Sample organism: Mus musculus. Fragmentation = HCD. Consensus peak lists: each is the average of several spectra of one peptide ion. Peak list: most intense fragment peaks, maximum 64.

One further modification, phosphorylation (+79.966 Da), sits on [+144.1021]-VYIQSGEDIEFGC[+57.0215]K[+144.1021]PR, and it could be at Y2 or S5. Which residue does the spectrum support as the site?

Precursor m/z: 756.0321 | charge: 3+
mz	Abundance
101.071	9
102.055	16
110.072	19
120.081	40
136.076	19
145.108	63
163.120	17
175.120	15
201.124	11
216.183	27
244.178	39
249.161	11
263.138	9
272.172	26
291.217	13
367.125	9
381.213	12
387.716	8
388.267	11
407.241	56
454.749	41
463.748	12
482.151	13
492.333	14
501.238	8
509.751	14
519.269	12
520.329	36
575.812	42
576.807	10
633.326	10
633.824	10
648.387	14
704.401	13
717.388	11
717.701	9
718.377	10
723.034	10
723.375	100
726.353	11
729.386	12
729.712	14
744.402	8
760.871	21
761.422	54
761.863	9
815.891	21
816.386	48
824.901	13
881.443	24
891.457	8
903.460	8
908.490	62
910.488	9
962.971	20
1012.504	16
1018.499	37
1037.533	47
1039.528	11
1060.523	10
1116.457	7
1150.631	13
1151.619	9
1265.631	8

Supporting ion data: b(2) at 407.241, b(3) at 520.329 and b(4) at 648.387. Fit: S5, not Y2. The site is S5, that is, [+144.1021]-VYIQS[+79.9663]GEDIEFGC[+57.0215]K[+144.1021]PR.

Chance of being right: 0.99
Marked peaks: 101.071 [immonium Q], 102.055 [immonium E], 120.081 [immonium F], 136.076 [immonium Y], 145.108 [tag ion], 175.120 [y(1)], 216.183 [a(1)], 244.178 [b(1)], 272.172 [y(2)], 381.213 [y(5)++], 407.241 [b(2)], 454.749 [y(6)++], 492.333 [a(3)], 519.269 [y(7)++], 520.329 [b(3)], 575.812 [y(8)++], 633.326 [y(9)++], 633.824 [y(9)++ iso1], 648.387 [b(4)], 704.401 [y(4)], 723.375 [precursor-H3PO4+++], 726.353 [y(11)++], 744.402 [y(5)-NH3], 760.871 [y(12)-H3PO4++], 761.422 [y(5)], 824.901 [y(13)-H3PO4++], 881.443 [y(14)-H3PO4++], 891.457 [y(6)-NH3], 908.490 [y(6)], 962.971 [y(15)-H3PO4++], 1018.499 [b(8)-H3PO4], 1037.533 [y(7)], 1265.631 [y(9)]